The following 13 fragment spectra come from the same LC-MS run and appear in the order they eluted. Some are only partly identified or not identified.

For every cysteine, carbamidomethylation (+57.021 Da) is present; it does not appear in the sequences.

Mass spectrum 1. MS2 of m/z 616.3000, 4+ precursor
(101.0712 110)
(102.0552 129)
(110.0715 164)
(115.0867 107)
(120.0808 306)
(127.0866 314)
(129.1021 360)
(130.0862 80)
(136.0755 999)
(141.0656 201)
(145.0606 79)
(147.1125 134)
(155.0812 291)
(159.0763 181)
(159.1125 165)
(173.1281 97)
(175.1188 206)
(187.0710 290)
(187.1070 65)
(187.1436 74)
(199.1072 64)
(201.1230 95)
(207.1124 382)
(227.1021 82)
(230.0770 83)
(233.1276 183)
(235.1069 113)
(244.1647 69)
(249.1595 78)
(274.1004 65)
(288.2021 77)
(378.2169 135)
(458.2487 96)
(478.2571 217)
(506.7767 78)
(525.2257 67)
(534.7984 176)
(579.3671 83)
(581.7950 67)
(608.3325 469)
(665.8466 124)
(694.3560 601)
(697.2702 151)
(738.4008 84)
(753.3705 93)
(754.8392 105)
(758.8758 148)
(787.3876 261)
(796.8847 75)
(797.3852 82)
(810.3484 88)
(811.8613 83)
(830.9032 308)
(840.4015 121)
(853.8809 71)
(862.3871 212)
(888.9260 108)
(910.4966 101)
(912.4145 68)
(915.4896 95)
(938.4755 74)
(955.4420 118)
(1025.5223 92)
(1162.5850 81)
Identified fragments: 102.0552 E immonium, 120.0808 F immonium, 129.1021 a2, 175.1188 y1, 274.1004 int. ADS, 378.2169 y8++, 478.2571 y10++, 534.7984 y11++, 608.3325 y12++, 665.8466 y13++, 694.3560 y14++, 738.4008 y8-NH3, 758.8758 y15++, 787.3876 y16++, 830.9032 y17++, 938.4755 y10-NH3
Leading candidate: VGTAWTADSGEGDFLAEGGGVRGPR (confidence 90%)

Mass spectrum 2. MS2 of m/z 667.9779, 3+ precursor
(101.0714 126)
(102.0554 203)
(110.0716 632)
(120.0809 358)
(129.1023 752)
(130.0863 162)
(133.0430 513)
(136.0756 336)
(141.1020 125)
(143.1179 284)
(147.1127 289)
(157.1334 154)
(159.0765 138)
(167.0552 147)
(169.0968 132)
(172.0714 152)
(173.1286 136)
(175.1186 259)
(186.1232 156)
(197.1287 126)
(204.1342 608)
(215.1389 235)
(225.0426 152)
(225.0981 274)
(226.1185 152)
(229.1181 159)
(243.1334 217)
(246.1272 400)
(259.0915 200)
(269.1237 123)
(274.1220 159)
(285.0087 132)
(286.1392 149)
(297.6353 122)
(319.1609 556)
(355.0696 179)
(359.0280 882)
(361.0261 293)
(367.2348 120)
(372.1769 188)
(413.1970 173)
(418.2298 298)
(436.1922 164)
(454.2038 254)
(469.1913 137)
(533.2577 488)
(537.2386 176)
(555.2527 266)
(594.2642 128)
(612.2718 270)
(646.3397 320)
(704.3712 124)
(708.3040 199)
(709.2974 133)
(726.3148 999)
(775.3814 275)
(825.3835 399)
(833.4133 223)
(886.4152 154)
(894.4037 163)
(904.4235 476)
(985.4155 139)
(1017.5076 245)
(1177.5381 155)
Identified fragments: 102.0554 E immonium, 110.0716 H immonium, 129.1023 y1-H2O, 130.0863 y1-NH3, 133.0430 C(cam) immonium, 147.1127 y1, 159.0765 int. SA, 172.0714 int. GN, 186.1232 y2-H2O, 204.1342 y2, 215.1389 int. IE-CO, 225.0981 b2, 229.1181 int. ID, 243.1334 int. IE, 246.1272 int. CI-CO, 259.0915 int. EE, 269.1237 b6-H2O++, 274.1220 int. CI, 297.6353 b7-H2O++, 319.1609 y3, 372.1769 int. IEE, 413.1970 b9++, 418.2298 y4, 436.1922 b5-H2O, 454.2038 b5, 533.2577 y5, 537.2386 b6-H2O, 555.2527 b6, 594.2642 b7-H2O, 612.2718 b7, 646.3397 y6, 708.3040 b8-H2O, 726.3148 b8, 775.3814 y7, 825.3835 b9, 886.4152 y8-H2O, 904.4235 y8, 985.4155 b10, 1017.5076 y9, 1177.5381 y10
Leading candidate: HSASATGNVCIEEIDVDGK (confidence 99%)

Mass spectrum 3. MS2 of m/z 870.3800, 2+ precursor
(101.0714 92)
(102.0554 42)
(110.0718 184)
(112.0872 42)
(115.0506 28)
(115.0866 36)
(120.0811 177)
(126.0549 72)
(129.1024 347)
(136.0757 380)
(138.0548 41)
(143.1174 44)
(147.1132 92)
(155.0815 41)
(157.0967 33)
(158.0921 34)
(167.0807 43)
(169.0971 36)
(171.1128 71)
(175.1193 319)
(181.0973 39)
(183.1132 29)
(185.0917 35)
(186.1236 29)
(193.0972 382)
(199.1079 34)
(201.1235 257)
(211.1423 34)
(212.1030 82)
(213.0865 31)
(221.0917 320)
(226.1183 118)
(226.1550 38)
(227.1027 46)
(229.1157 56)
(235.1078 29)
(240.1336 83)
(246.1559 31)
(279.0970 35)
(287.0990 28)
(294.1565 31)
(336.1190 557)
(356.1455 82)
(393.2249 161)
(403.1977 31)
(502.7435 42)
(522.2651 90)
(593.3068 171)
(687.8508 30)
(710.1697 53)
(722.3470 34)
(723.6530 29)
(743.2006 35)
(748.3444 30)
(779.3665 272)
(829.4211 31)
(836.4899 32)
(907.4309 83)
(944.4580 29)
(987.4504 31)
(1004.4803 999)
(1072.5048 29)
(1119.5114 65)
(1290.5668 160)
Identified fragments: 101.0714 Q immonium, 102.0554 E immonium, 112.0872 R-NH3 immonium, 120.0811 F immonium, 136.0757 Y immonium, 143.1174 int. IG-CO, 158.0921 y1-NH3, 171.1128 int. IG, 175.1193 y1, 185.0917 int. DP-CO, 193.0972 a2, 213.0865 int. DP, 221.0917 b2, 226.1183 int. PQ, 246.1559 y2, 279.0970 int. YD, 336.1190 b3, 393.2249 y3, 502.7435 y9++, 522.2651 y4, 593.3068 y5, 722.3470 y6, 779.3665 y7, 907.4309 y8, 987.4504 y9-NH3, 1004.4803 y9, 1119.5114 y10
Leading candidate: GYDIGN(+0.98)DPQGEAEFAR (confidence 75%) / GYDIGNDPQGEAEFAR isolated at M+1 (confidence 25%)
The 1 Da shift has two readings: isotope or deamidation.

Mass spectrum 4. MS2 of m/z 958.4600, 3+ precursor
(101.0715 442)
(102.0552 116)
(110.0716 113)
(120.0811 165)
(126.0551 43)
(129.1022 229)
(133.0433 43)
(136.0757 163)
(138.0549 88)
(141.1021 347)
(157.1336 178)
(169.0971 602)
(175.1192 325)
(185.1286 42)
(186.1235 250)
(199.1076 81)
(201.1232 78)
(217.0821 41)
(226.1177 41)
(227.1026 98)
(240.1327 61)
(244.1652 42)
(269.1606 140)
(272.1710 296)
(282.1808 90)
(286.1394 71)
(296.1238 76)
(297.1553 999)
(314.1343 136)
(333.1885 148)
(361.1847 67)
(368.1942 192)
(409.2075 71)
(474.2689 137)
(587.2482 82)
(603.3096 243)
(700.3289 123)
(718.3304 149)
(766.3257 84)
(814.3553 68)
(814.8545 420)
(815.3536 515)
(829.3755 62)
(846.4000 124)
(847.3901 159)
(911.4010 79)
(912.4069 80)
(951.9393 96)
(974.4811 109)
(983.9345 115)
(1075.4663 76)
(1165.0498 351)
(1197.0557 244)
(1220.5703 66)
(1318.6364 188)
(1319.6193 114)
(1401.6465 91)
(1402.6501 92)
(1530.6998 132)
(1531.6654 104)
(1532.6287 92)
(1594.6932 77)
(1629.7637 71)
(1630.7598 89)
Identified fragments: 101.0715 Q immonium, 102.0552 E immonium, 133.0433 C(cam) immonium, 157.1336 a2, 175.1192 y1, 185.1286 b2, 282.1808 b3, 296.1238 int. PES-H2O, 297.1553 int. PAQ, 314.1343 int. PES, 361.1847 y3, 474.2689 y4, 587.2482 int. PESLC, 603.3096 y5, 700.3289 y6-H2O, 718.3304 y6, 829.3755 y7-NH3, 846.4000 y7, 847.3901 y15++, 974.4811 y8, 983.9345 y17++, 1165.0498 y21-CH4SO++, 1197.0557 y21++, 1318.6364 y12, 1401.6465 y25++, 1530.6998 y14-CH4SO, 1594.6932 y14, 1629.7637 y15-CH4SO, 1630.7598 y15-CH4SO isotope
Leading candidate: ALPAQPESLCIVEM(+15.99)GGTEKQDELGER (confidence 99%)

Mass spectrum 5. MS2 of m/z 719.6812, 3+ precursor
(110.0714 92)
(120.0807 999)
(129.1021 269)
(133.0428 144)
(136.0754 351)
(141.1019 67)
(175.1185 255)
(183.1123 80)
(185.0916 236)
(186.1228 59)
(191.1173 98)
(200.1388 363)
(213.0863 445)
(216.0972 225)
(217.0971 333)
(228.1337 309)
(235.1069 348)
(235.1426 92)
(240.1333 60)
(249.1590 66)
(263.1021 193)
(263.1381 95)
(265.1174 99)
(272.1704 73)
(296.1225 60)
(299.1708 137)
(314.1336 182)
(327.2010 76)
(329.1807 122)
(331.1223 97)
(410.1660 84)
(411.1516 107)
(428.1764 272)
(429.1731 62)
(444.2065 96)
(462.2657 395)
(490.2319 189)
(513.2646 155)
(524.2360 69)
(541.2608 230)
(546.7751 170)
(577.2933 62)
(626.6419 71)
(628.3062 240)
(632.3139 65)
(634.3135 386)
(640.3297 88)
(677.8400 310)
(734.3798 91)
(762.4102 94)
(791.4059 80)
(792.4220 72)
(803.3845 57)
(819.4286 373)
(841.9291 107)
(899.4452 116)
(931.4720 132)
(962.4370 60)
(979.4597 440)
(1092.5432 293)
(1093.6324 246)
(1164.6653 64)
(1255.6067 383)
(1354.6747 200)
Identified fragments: 120.0807 F immonium, 133.0428 C(cam) immonium, 136.0754 Y immonium, 175.1185 y1, 185.0916 int. DP-CO, 186.1228 int. GK, 200.1388 int. NI-CO, 213.0863 int. DP, 216.0972 int. TN, 228.1337 int. NI, 235.1069 a2, 235.1426 int. VY-CO, 263.1021 b2, 263.1381 int. VY, 296.1225 int. PDT-H2O, 314.1336 int. PDT, 327.2010 int. NIV, 329.1807 int. TNI, 331.1223 int. DTN, 428.1764 int. PDTN, 444.2065 int. DTNI, 462.2657 y4, 490.2319 y9++, 541.2608 int. PDTNI, 546.7751 y10++, 577.2933 y5, 628.3062 y11++, 632.3139 y17+++, 634.3135 y6, 640.3297 int. PDTNIV, 677.8400 y12++, 734.3798 y13++, 762.4102 y7, 791.4059 y14++, 819.4286 y8, 841.9291 y15++, 899.4452 y16++, 962.4370 y9-NH3, 979.4597 y9, 1092.5432 y10, 1255.6067 y11, 1354.6747 y12
Leading candidate: FDPDTNIVYLCGKGDSSIR (confidence 99%)

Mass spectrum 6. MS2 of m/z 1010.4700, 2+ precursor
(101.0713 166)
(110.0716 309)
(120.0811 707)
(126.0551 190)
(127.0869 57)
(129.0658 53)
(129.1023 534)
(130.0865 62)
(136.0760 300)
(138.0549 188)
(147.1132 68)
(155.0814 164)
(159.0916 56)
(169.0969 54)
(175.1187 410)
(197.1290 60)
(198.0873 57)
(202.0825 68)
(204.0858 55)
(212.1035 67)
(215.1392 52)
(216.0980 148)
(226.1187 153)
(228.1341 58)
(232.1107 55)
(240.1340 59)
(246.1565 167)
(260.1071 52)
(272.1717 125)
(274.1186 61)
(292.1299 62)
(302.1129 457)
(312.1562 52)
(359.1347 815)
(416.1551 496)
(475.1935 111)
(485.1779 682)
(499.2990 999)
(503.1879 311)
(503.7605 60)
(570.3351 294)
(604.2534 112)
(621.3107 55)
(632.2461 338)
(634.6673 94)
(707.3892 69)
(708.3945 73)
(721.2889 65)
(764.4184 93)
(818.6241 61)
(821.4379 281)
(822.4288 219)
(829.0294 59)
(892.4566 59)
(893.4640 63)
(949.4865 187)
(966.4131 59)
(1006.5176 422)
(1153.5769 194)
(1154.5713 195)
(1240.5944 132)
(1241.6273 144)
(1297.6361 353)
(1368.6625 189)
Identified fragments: 110.0716 H immonium, 120.0811 F immonium, 129.0658 a1, 175.1187 y1, 198.0873 int. AGS-H2O, 202.0825 int. GGS, 216.0980 int. AGS, 226.1187 int. APG, 228.1341 int. GVA, 246.1565 y2, 274.1186 int. GSF-H2O, 292.1299 int. GSF, 499.2990 y5, 503.7605 y12++, 570.3351 y6, 707.3892 y7, 764.4184 y8, 821.4379 y9, 949.4865 y11, 1006.5176 y12, 1153.5769 y13, 1154.5713 y13 isotope, 1240.5944 y14, 1297.6361 y15, 1368.6625 y16
Leading candidate: (+42.01)-NFGGSFAGSFGGAGGHAPGVAR (confidence 90%)

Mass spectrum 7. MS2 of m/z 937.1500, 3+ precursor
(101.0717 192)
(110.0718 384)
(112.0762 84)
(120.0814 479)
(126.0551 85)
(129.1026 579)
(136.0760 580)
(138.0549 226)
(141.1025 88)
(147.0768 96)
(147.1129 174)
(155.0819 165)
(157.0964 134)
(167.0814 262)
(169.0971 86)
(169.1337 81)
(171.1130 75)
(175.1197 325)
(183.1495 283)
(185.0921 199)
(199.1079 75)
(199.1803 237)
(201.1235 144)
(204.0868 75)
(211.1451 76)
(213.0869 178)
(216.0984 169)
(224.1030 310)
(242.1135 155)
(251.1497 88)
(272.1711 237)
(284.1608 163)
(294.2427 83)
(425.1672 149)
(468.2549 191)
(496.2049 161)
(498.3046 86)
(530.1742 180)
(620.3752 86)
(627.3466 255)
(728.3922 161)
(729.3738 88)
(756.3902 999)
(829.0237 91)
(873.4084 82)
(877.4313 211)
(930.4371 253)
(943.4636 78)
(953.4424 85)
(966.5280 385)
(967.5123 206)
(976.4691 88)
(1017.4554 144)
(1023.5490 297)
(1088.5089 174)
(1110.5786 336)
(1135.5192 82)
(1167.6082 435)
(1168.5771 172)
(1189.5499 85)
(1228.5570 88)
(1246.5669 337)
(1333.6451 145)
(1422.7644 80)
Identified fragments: 101.0717 Q immonium, 110.0718 H immonium, 120.0814 F immonium, 147.0768 y1, 216.0984 int. GTG, 224.1030 int. SGP-H2O, 242.1135 int. SGP, 284.1608 int. PSV, 468.2549 y4, 498.3046 b4, 627.3466 b5, 728.3922 a6, 729.3738 y7, 756.3902 b6, 873.4084 y9, 930.4371 y10, 966.5280 b8, 1023.5490 b9, 1088.5089 y12, 1110.5786 b10, 1167.6082 b11, 1189.5499 y13, 1228.5570 y14-H2O, 1246.5669 y14
Leading candidate: RLEVEEPLGSGPSVLGTGTGGSGGFHLAQ (confidence 90%)

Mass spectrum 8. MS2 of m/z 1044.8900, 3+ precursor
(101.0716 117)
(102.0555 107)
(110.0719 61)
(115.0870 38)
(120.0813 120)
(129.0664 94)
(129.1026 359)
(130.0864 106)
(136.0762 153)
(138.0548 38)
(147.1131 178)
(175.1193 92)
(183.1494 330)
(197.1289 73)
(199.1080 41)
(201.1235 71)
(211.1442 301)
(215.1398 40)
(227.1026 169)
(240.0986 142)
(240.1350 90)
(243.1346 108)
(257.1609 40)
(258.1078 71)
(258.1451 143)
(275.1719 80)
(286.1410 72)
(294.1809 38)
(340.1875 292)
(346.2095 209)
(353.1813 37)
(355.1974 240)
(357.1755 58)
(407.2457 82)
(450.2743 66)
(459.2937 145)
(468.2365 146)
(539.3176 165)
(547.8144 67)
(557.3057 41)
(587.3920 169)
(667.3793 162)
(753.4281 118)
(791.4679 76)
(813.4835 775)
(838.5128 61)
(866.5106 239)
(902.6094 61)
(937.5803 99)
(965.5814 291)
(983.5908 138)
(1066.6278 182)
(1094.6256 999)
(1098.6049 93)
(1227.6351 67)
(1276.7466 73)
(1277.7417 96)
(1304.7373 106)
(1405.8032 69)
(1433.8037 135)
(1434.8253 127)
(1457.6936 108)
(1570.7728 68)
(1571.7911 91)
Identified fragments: 101.0716 Q immonium, 102.0555 E immonium, 129.1026 y1-H2O, 130.0864 y1-NH3, 147.1131 y1, 183.1494 int. PL-CO, 197.1289 int. PV, 199.1080 int. TP, 211.1442 int. PL, 215.1398 int. LE-CO, 227.1026 int. EP, 240.0986 int. EQ-H2O, 243.1346 int. LE, 257.1609 y2-H2O, 258.1078 int. EQ, 258.1451 y2-NH3, 275.1719 y2, 286.1410 b3-H2O, 340.1875 int. EPL, 346.2095 y3, 355.1974 int. PEK, 357.1755 int. QLD, 407.2457 y7++, 459.2937 y4, 539.3176 int. PEKLA, 547.8144 b10++, 557.3057 b5, 587.3920 y5, 667.3793 int. PEKLAQ, 753.4281 b7, 813.4835 y7, 838.5128 a8, 866.5106 b8, 937.5803 a9, 965.5814 b9, 983.5908 y9, 1066.6278 a10, 1094.6256 b10, 1405.8032 a13, 1433.8037 b13
Leading candidate: TTTPRPVIVEPLEQLDDEDGLPEKLAQK isolated at M+1 (confidence 90%)

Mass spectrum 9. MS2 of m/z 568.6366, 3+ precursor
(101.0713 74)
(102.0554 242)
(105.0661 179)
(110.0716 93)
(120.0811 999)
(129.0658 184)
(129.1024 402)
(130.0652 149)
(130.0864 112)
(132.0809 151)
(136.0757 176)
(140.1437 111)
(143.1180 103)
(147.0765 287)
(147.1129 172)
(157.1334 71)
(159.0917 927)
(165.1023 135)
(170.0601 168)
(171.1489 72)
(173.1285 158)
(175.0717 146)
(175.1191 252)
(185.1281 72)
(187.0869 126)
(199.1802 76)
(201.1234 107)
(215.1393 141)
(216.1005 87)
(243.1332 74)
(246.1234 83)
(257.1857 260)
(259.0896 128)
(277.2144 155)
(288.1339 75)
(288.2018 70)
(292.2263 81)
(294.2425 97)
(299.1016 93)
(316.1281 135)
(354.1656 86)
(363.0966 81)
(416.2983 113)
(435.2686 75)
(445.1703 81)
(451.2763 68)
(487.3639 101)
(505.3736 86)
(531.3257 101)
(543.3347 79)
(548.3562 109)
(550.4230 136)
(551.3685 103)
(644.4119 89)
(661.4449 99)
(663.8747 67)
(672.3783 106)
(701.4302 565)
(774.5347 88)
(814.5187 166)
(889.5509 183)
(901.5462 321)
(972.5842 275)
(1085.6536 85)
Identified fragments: 102.0554 E immonium, 129.1024 y1-H2O, 130.0864 y1-NH3, 147.0765 a2, 147.1129 y1, 159.0917 W immonium, 175.0717 b2, 416.2983 y3, 445.1703 int. WEE, 451.2763 y8++, 531.3257 y4, 543.3347 y10++, 644.4119 y5, 663.8747 y12-NH3++, 672.3783 y12++, 701.4302 y6, 814.5187 y7, 901.5462 y8, 972.5842 y9
Leading candidate: SSWEELASLGLDRLK (confidence 99%)

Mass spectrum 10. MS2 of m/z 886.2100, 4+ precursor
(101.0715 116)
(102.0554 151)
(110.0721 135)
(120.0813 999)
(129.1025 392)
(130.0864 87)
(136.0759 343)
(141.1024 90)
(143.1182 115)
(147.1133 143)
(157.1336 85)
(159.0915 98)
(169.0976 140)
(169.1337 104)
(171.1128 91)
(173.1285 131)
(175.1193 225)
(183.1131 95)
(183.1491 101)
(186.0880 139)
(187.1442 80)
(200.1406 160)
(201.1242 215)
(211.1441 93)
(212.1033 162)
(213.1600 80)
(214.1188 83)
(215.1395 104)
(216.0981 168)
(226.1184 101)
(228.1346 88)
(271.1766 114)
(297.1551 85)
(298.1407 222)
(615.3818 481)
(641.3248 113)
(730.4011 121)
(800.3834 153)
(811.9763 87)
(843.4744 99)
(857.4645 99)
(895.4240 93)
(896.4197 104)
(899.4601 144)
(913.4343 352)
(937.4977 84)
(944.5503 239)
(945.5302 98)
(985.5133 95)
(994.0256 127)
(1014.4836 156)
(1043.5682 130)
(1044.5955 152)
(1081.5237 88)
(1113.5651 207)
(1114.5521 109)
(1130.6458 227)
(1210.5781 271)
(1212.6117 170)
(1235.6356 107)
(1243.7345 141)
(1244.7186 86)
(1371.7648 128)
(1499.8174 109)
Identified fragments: 101.0715 a2, 102.0554 E immonium, 120.0813 F immonium, 129.1025 y1-H2O, 130.0864 y1-NH3, 141.1024 int. PA-CO, 143.1182 int. GL-CO, 147.1133 y1, 169.0976 int. PA, 171.1128 int. GL, 173.1285 int. VT-CO, 183.1131 int. VT-H2O, 186.0880 b3, 187.1442 int. TI-CO, 201.1242 int. VT, 212.1033 int. NP, 214.1188 int. VN, 215.1395 int. TI, 216.0981 int. NT, 298.1407 int. PAE, 615.3818 y6, 641.3248 b8, 730.4011 y7, 895.4240 b11-H2O, 896.4197 b11-NH3, 913.4343 b11, 944.5503 y9, 985.5133 y21-NH3++, 994.0256 y21++, 1043.5682 y22++, 1081.5237 b13, 1130.6458 y11, 1210.5781 b14, 1243.7345 y12, 1371.7648 y14, 1499.8174 y16
Leading candidate: GAGLEGGVTGNPAEFVVNTSNAGAGALSVTIDGPSKVK (confidence 90%)

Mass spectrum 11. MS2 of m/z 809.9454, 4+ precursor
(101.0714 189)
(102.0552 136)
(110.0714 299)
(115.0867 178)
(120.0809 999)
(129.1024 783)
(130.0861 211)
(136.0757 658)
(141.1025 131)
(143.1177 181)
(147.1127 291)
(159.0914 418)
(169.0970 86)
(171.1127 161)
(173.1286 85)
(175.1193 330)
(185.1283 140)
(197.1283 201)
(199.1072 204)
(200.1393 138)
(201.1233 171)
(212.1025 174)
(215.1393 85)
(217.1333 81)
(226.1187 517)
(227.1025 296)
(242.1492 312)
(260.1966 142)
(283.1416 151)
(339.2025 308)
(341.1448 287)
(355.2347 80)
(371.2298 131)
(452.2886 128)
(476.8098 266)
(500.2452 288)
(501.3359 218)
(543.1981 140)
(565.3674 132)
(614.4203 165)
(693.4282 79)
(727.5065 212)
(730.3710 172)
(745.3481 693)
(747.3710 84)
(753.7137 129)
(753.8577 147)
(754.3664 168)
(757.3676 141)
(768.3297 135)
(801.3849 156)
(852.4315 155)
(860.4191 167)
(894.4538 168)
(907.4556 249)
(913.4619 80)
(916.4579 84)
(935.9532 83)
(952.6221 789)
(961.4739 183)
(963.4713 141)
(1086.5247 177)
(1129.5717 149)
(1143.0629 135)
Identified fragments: 101.0714 Q immonium, 102.0552 E immonium, 129.1024 y1-H2O, 130.0861 y1-NH3, 136.0757 Y immonium, 147.1127 y1, 260.1966 y2, 339.2025 int. LPQ, 341.1448 int. PEN, 355.2347 int. QIL, 371.2298 y3-NH3, 452.2886 int. LPQI, 476.8098 y8++, 500.2452 b4, 501.3359 y4, 565.3674 int. PQILL, 614.4203 y5, 693.4282 int. PQILLQ, 727.5065 y6, 745.3481 b12++, 907.4556 b15-H2O++, 916.4579 b15++, 952.6221 y8, 1086.5247 b18++, 1143.0629 b19++
Leading candidate: RDLDELSRYPEDKITPENLPQILLQLK (confidence 90%)

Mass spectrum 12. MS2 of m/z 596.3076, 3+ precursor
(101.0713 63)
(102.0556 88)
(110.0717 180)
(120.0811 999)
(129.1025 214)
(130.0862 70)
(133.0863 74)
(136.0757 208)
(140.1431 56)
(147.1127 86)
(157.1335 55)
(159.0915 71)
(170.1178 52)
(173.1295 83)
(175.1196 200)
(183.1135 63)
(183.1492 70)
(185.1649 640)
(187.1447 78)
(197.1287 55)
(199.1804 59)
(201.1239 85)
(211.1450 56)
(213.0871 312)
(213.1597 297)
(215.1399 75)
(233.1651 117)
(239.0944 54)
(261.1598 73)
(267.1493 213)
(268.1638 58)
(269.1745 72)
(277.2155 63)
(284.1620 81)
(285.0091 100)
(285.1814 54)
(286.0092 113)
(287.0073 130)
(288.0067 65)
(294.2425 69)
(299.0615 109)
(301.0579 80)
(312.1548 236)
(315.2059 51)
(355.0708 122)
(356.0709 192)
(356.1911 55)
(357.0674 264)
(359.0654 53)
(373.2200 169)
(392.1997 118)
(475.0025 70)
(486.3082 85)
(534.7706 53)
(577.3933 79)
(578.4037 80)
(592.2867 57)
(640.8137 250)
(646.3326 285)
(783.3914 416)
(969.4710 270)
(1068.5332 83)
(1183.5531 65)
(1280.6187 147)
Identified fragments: 110.0717 H immonium, 120.0811 F immonium, 159.0915 W immonium, 175.1196 y1, 183.1492 int. LP-CO, 185.1649 a2, 211.1450 int. LP, 213.0871 int. PD, 213.1597 b2, 233.1651 int. LF-CO, 261.1598 int. LF, 312.1548 int. PDV, 356.1911 y3-NH3, 373.2200 y3, 392.1997 y6++, 534.7706 y8++, 592.2867 y9++, 640.8137 y10++, 646.3326 y5, 783.3914 y6, 969.4710 y7, 1068.5332 y8, 1280.6187 y10
Leading candidate: VLFFPDVWHCLPTR (confidence 99%)

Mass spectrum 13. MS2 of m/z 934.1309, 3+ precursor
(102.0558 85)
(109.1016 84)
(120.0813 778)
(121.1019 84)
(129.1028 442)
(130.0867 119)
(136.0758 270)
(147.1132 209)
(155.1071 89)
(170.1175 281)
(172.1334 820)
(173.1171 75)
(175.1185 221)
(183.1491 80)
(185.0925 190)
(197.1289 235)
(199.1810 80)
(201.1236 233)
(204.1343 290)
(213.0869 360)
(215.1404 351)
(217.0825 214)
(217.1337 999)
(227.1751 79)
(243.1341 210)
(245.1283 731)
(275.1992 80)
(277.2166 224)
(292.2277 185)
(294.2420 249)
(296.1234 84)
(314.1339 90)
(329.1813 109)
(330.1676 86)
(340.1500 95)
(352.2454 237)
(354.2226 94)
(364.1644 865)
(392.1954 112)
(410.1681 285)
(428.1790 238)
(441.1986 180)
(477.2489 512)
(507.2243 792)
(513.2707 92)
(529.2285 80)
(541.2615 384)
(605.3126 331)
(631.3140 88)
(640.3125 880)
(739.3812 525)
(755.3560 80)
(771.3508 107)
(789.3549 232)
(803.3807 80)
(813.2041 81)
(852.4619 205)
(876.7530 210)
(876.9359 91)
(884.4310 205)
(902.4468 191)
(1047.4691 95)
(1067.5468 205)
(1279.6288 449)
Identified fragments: 102.0558 a1, 120.0813 F immonium, 129.1028 y1-H2O, 130.0867 y1-NH3, 136.0758 Y immonium, 147.1132 y1, 185.0925 int. DP-CO, 199.1810 int. LL-CO, 204.1343 y2, 213.0869 int. DP, 215.1404 a2, 217.0825 int. DT, 217.1337 int. PF-CO, 227.1751 int. LL, 243.1341 b2, 245.1283 int. PF, 296.1234 int. PDT-H2O, 314.1339 int. PDT, 329.1813 int. TNI, 330.1676 a3, 340.1500 b3-H2O, 364.1644 y3, 392.1954 int. PFF, 410.1681 int. FFD, 428.1790 int. PDTN, 441.1986 b4-H2O, 477.2489 y4, 507.2243 int. PFFD, 541.2615 int. PDTNI, 631.3140 y11-H2O++, 640.3125 y5, 739.3812 y6, 771.3508 b8-H2O, 789.3549 b8, 852.4619 y7, 884.4310 b9-H2O, 902.4468 b9, 1067.5468 y9, 1279.6288 y11
Leading candidate: ELDTSSGVLLPFFDPDTNIVYLCGK (confidence 99%)

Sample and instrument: Sampled organism(s): Homo sapiens. The sample: material: peripheral blood mononuclear cells; treatment: untreated control; extract: nuclear proteins; method: Q Exactive LC-MS/MS. For these spectra the fragmentation method was HCD.